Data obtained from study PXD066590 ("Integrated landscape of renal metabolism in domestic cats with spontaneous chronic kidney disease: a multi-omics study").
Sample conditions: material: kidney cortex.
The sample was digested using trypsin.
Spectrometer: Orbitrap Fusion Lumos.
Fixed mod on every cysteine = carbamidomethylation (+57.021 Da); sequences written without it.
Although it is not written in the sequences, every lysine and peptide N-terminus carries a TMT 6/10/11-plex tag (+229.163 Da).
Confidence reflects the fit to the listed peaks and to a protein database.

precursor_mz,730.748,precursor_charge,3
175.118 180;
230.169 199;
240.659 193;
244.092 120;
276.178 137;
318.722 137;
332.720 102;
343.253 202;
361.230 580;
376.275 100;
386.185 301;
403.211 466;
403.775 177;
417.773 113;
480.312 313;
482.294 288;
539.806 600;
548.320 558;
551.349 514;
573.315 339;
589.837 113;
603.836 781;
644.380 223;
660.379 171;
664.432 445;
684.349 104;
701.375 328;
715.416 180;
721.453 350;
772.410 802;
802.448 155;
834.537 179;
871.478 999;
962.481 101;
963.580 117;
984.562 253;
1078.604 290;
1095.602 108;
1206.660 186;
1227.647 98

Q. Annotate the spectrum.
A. 175.118 y1, 230.169 tag ion, 240.659 b2(2+), 244.092 internal DQ, 276.178 b3(2+), 332.720 b4(2+), 343.253 b1, 361.230 b5(2+), 386.185 y3-NH3, 403.211 y3, 417.773 b6(2+), 480.312 b2, 482.294 b7(2+), 539.806 b8(2+), 551.349 b3, 573.315 y5, 603.836 b9(2+), 660.379 b10(2+), 664.432 b4, 684.349 y6-NH3, 701.375 y6, 721.453 b5, 772.410 y7, 834.537 b6, 871.478 y8, 963.580 b7, 984.562 y9, 1078.604 b8, 1095.602 y10-NH3, 1206.660 b9, 1227.647 y11

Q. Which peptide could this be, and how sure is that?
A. LHAIGLEDQIVAQGIPMR
Confidence: 0.99

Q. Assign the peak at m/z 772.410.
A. The signal at m/z 772.410 is annotated y7: the last 7 residues (AQGIPMR), charge 1+.

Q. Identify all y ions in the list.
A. y1, y3, y5, y6, y7, y8, y9 and y11.

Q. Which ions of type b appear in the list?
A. b1, b2, b3, b4, b5, b6, b7, b8, b9 and b10.